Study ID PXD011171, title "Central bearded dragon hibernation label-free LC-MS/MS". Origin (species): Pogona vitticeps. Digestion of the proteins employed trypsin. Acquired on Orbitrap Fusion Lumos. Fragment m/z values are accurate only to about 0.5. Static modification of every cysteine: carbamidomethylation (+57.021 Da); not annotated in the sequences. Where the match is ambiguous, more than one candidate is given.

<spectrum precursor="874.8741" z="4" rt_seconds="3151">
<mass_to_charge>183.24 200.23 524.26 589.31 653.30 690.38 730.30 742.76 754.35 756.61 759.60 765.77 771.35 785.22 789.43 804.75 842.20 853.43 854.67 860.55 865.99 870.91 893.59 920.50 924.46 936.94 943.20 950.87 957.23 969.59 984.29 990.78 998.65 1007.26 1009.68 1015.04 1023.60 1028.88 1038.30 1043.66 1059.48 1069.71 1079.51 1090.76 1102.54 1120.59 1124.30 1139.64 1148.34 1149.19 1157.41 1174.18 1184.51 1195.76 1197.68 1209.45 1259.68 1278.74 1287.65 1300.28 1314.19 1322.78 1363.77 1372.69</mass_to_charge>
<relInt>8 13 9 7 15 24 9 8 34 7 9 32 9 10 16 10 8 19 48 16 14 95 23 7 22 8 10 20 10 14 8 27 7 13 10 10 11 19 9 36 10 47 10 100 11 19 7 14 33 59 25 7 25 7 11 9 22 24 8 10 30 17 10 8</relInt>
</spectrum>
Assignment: QVGQDGCGYFEDRRPSANCDPYAVTEAM[+15.9949]MR (0.50) or QVGQDGCGYFEDRRPSANCDPYAVTEAMM[+15.9949]R (0.35)
Too few site-determining ions to place the modification firmly.
Source protein: Glutamine synthetase (LOC110087437, A0A6J0UVP6)
Location: 328-357
Precursor neutral mass: 3495.467 Da
Peaks accounted for, assuming the first:
y4: 524.26
y5: 653.30
y6: 754.35
y7: 853.43
y8: 924.46
y10: 1184.51
y12²⁺: 730.30
y25³⁺: 990.78
y26³⁺: 1028.88
b15³⁺: 589.31
b20²⁺: 1157.41
b23²⁺: 1322.78
b8-NH3: 785.22
a2: 200.23
y28³⁺ or b19-H2O²⁺: 1090.76
b20-H2O²⁺ or b20-NH3²⁺: 1148.34